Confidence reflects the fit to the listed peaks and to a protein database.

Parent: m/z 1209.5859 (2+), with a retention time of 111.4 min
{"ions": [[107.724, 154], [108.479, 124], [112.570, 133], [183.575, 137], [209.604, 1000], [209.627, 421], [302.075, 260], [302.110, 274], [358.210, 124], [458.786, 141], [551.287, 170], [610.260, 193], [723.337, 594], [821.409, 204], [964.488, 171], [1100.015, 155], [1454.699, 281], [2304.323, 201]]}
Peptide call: ASGEGAHILQIFDEEAQAMSSVK - about even
Annotation:
y5: 551.29
b7: 610.26
b8: 723.34
y8: 821.41
b10: 964.49
y13: 1454.70

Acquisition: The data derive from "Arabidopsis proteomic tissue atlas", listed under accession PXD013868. Taxon: Arabidopsis thaliana. Conditions of this sample: strain: Columbia-0; genotype: wild type. Digested with trypsin. MS instrument: Q Exactive HF | fragmentation: HCD.